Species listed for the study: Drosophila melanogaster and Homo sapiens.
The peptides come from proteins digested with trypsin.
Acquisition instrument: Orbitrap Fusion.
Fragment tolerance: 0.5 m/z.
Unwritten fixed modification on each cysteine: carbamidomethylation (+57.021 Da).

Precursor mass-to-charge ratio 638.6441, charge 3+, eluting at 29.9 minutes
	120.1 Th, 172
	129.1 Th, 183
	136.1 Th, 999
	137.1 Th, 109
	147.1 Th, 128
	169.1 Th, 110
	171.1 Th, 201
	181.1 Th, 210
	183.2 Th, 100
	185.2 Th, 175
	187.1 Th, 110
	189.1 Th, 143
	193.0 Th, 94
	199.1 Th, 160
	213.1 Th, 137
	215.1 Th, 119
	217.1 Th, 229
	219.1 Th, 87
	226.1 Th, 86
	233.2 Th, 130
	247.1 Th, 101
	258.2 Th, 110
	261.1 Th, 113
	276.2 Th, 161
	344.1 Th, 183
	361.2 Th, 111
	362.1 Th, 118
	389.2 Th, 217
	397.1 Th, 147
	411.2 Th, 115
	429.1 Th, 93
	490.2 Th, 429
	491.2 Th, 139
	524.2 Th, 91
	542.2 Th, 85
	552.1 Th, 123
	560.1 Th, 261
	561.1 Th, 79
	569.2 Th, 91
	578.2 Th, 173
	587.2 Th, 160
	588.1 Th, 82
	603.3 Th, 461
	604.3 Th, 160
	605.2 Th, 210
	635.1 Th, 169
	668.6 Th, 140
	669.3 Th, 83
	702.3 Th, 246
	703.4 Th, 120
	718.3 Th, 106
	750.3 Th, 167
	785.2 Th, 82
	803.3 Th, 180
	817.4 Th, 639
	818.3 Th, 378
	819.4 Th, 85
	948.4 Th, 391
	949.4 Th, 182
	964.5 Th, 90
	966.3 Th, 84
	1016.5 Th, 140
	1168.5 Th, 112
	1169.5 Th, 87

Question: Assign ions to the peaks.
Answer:
| m/z | ion |
|---|---|
| 136.1 | Imm-Y |
| 147.1 | y1 |
| 217.1 | b2 |
| 276.2 | y2 |
| 389.2 | y3 |
| 397.1 | b4-H2O |
| 490.2 | y4 |
| 491.2 | y4 M+1 |
| 560.1 | b5-H2O |
| 561.1 | b5-H2O M+1 |
| 578.2 | b5 |
| 603.3 | y5 |
| 604.3 | y5 M+1 |
| 668.6 | y12^2+ |
| 702.3 | y6 |
| 703.4 | y6 M+1 |
| 718.3 | a7 |
| 750.3 | y13^2+ |
| 785.2 | b8-H2O |
| 803.3 | b8 |
| 817.4 | y7 |
| 818.3 | y7 M+1 |
| 948.4 | y8 |
| 949.4 | y8 M+1 |
| 966.3 | b9 |
| 1168.5 | y10 |
| 1169.5 | y10 M+1 |

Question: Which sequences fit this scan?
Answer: TDPTYPAGYMDVITLEK
Chance of being right: 0.99
Alternative assignments: none

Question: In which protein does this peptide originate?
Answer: Small ribosomal subunit protein eS4 (RpS4, P41042, Drosophila melanogaster), residues 78 to 94.